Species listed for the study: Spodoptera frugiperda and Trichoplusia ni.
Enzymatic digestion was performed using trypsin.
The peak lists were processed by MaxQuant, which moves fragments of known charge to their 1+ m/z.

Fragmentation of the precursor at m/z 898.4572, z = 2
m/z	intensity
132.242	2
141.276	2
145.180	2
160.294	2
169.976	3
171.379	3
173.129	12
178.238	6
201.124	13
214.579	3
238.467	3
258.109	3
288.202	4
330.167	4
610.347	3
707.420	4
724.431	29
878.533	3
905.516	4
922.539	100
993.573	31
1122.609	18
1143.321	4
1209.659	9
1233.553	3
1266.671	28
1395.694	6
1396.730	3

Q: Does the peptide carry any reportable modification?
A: No, there is none to report.

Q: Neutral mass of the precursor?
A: 1794.900 Da, which is the difference m/z − 1.00728 multiplied by 2.

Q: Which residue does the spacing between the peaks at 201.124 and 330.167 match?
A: The observed gap, 129.043, agrees with the residue mass of glutamate (E), 129.043.

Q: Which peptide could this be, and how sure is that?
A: SLEAEGSEAPTPPLELR (firm, 99%)

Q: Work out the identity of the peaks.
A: 173.13 is a2+; 201.12 is b2+; 258.11 is int AEG; 288.20 is y2+; 330.17 is b3+; 610.35 is y5-NH3+; 707.42 is y6-NH3+; 724.43 is y6+; 905.52 is y8-NH3+; 922.54 is y8+; 993.57 is y9+; 1122.61 is y10+; 1209.66 is y11+; 1266.67 is y12+; 1395.69 is y13+

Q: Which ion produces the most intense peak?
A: That peak, m/z 922.539, is y8+: the last 8 residues (PTPPLELR), charge 1+.

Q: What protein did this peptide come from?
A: Protein split ends isoform X1 (LOC113492996, A0A7E5VE49, Trichoplusia ni), residues 3833 to 3849.

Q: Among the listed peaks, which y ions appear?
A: y2, y6, y8, y9, y10, y11, y12 and y13.